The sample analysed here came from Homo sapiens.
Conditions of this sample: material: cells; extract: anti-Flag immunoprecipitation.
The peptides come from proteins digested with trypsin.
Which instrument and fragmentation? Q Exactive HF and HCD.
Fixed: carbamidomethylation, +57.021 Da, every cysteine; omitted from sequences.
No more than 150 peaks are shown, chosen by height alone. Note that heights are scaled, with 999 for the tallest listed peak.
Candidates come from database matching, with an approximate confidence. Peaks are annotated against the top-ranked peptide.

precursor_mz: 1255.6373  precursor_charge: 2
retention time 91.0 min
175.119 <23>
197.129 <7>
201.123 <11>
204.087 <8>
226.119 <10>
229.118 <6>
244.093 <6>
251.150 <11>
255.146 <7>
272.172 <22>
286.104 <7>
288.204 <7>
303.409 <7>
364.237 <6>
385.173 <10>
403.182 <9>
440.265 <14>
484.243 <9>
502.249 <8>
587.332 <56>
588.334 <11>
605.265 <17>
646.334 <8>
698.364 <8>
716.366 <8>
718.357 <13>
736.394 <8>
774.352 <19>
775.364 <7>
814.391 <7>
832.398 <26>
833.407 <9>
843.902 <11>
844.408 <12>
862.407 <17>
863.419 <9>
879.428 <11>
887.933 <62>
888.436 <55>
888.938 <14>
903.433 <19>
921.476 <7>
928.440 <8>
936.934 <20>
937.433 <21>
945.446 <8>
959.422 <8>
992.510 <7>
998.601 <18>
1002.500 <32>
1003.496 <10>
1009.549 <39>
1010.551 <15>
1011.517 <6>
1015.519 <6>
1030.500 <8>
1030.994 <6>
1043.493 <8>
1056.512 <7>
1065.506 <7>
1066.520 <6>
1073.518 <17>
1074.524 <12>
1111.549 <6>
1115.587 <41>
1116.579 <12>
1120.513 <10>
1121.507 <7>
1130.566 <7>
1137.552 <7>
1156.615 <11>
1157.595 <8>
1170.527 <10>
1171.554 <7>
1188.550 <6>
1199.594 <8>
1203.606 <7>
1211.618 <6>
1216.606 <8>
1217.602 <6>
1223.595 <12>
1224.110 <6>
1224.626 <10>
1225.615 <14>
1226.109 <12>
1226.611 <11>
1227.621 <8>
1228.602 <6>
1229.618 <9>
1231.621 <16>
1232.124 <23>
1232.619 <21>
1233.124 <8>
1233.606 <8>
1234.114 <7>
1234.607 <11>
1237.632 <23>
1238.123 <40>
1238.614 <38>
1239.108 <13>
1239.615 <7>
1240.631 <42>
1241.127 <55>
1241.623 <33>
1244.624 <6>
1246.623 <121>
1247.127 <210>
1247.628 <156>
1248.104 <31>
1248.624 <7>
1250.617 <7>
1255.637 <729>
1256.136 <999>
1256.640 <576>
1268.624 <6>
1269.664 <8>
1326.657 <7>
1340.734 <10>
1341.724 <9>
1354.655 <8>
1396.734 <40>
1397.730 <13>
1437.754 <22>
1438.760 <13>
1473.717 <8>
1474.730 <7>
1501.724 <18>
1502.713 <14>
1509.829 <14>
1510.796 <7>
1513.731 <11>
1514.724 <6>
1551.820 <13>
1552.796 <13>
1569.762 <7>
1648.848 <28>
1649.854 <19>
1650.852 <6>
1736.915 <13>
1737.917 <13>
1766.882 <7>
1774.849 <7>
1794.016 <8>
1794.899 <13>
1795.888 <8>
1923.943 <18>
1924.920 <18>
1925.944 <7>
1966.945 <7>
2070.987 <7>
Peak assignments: y1 (175.119), int PV (197.129), int LS (201.123), int VE (229.118), b2 (251.150), y2-NH3 (255.146), y2 (272.172), b3 (364.237), y4 (440.265), y5 (587.332), y5 iso1 (588.334), y6-H2O (698.364), y6 (716.366), b7 (774.352), y17-NH3++ (936.934), y17-NH3++ iso1 (937.433), y17++ (945.446), b9 (959.422), y9-NH3 (992.510), y9 (1009.549), y9 iso1 (1010.551), y19++ (1030.500), y19++ iso1 (1030.994), b21-NH3++ (1111.549), y21++ (1130.566), y10 (1156.615), b11 (1170.527), prec-H2O++ (1246.623), prec-NH3++ (1247.127), prec-NH3++ iso1 (1247.628), prec++ (1255.637), prec++ iso1 (1256.136), prec++ iso2 (1256.640), a13 (1326.657), y12 (1340.734), b13 (1354.655), y13-NH3 (1437.754), y13-NH3 iso1 (1438.760), a14 (1473.717), a14 iso1 (1474.730), b14 (1501.724), y14 (1551.820), y15-NH3 (1648.848), y15-NH3 iso1 (1649.854), y15-NH3 iso2 (1650.852), y16 (1736.915), y16 iso1 (1737.917), b17 (1794.899), b17 iso1 (1795.888), b18 (1923.943), b19 (2070.987)
Match: LHLSGIDANPNALFPPVEFPAPR with a potassium ion in place of a proton (+37.956 Da); the site is not settled (0.90)
Source protein: Fatty acid synthase (FASN, P49327)
Protein's organism: Homo sapiens
Observed mass: 2509.260 Da